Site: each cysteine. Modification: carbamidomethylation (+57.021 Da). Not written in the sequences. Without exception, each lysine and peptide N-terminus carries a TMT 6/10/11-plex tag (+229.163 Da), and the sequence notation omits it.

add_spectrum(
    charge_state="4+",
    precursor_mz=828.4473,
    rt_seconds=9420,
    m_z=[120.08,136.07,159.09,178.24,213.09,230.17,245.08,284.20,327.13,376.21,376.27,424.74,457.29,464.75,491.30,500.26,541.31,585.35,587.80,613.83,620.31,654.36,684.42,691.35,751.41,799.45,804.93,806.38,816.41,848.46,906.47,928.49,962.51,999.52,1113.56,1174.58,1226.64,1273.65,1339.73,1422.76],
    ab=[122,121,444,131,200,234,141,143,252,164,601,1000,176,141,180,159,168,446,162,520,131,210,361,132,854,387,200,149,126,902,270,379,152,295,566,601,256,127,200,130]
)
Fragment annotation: 376.27: y1 +K | 491.30: y2 +D | 654.36: y3 +Y | 751.41: y4 +P | 376.21: y4++ | 848.46: y5 +P | 424.74: y5++ | 962.51: y6 +N | 1174.58: y8 +PD | 587.80: y8++ | 1273.65: y9 +V | 457.29: b2 +NI | 585.35: b3 +Q | 684.42: b4 +V | 799.45: b5 +D | 928.49: b6 +E | 999.52: b7 +A | 1113.56: b8 +N | 1226.64: b9 +L | 1339.73: b10 +L | 1422.76: b11-H2O | 213.09: internal PD | 245.08: internal DE | 284.20: internal GLI | 327.13: internal PDN | 136.07: imm(Y) | 159.09: imm(W) | 230.17: cleaved tag
Suggested sequence: NIQVDEANLLTWQGLIVPDNPPYDK
Estimated probability: 99%
Modified residues: only the fixed ones; Chemical formula: C145[13C]8H238N34[15N]2O45; Mass error: -1.5 ppm; Bond coverage: 17 of 24; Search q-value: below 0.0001; Order not fixed by the main ion series: N1-I2, T11-I16, P18-D19

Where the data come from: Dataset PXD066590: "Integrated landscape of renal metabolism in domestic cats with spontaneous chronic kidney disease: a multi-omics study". The biological material was derived from Felis catus. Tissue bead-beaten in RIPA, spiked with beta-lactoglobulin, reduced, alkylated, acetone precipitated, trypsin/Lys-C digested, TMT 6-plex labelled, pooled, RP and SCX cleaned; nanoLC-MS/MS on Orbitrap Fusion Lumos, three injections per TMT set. Peptides were generated by digestion with trypsin. The mass spectrometer used for acquisition was Orbitrap Fusion Lumos.